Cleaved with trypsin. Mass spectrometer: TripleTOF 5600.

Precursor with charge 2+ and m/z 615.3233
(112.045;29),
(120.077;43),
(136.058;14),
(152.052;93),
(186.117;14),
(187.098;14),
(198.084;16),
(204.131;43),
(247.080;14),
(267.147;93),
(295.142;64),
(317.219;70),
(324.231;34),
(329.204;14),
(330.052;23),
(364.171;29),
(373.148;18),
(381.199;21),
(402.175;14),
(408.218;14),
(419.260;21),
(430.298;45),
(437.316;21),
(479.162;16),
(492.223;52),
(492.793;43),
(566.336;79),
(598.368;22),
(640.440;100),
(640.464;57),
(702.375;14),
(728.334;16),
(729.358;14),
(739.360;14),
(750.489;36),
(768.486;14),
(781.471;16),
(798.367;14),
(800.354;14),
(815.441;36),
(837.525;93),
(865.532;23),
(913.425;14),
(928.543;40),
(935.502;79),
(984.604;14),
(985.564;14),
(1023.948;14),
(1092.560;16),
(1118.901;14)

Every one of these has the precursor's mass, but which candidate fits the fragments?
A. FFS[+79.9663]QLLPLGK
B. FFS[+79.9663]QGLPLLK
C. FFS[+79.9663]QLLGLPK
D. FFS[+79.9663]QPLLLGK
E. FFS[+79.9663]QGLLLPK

D

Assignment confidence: firm, 99%
Peak identities: 204.131 [y2]; 267.147 [a2]; 295.142 [b2]; 317.219 [y3]; 324.231 [int(PLL)]; 364.171 [b3-H3PO4]; 419.260 [y8-H3PO4++]; 430.298 [y4]; 437.316 [int(PLLL)]; 492.223 [b4-H3PO4]; 492.793 [y9-H3PO4++]; 566.336 [parent-H3PO4++]; 640.440 [y6]; 768.486 [y7]; 800.354 [b6]; 815.441 [b7-H3PO4]; 837.525 [y8-H3PO4]; 913.425 [b7]; 928.543 [b8-H3PO4]; 935.502 [y8]; 984.604 [y9-H3PO4]; 985.564 [b9-H3PO4]